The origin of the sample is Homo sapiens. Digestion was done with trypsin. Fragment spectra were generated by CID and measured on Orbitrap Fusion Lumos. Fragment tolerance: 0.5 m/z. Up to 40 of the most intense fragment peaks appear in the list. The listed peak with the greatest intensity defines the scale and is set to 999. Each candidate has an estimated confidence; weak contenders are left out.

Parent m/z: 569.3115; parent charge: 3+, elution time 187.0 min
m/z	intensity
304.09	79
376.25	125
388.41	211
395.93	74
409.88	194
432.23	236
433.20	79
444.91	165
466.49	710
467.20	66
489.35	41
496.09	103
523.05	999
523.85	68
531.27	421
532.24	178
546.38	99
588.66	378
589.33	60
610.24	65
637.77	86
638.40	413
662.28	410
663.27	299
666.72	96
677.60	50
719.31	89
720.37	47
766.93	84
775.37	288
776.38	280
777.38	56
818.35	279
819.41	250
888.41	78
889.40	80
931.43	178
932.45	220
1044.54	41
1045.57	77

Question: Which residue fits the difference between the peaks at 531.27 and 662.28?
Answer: Delta = 131.01; match: methionine (M) (residue mass 131.04).

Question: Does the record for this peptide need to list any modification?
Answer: Yes, it bears a TMT 6/10/11-plex tag on the N-terminus and carbamidomethylation on C3.

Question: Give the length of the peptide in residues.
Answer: A total of 12 residues.

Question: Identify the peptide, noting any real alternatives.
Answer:
1. [TMT6plex]-TLC[Carbamidomethyl]DVILMVQER: high

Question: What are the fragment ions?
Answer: y2 (304.09), y6^2 (388.41), b5^2 (409.88), y3 (432.23), y3+i (433.20), y7^2 (444.91), b6^2 (466.49), b7^2 (523.05), y4 (531.27), y4+i (532.24), b8^2 (588.66), b9^2 (637.77), y5 (662.28), b4 (719.31), b4+i (720.37), y6 (775.37), b5 (818.35), y7 (888.41), b6 (931.43), b7 (1044.54)